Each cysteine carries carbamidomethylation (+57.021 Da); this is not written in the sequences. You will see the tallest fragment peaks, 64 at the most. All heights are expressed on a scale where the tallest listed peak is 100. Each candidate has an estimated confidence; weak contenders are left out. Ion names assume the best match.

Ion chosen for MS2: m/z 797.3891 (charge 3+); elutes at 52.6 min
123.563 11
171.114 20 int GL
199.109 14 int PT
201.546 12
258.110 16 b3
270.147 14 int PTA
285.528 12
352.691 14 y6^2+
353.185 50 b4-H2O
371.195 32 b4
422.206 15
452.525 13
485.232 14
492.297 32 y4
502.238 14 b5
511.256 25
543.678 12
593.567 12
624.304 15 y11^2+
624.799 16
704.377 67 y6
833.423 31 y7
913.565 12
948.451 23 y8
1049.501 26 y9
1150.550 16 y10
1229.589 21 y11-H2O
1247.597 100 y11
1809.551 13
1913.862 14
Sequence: EAGLMLPTATSAPTTDEPDFVAR
Probability correct: 90%
Modified residues: none | Theoretical neutral mass: 2389.1471 Da | Mass error: -0.7 ppm | Explained intensity: 74% | Bonds covered: 10 of 22 | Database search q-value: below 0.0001 | Source protein: CLIP-associating protein isoform X1 (LOC113500354, A0A7E5W8E6) | Organism: Trichoplusia ni | Observed mass: 2389.145 Da | Residues the ladder does not order: E1-G3, L6-A12, P18-D19, F20-R23

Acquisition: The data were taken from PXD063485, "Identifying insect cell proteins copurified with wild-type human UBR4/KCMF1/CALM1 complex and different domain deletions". The analysed material came from Trichoplusia ni. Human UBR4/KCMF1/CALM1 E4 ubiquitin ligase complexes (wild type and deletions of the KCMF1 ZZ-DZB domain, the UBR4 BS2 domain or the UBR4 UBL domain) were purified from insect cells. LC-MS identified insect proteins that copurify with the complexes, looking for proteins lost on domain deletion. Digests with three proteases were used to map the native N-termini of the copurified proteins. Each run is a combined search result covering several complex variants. Recorded for this sample: strain: High Five cells; material: purified recombinant human UBR4/KCMF1/CALM1 complex with copurified insect proteins; extract: HisTrap affinity and size-exclusion purification. The peptides result from digestion with trypsin. Data were collected with HCD fragmentation on Orbitrap Exploris 480.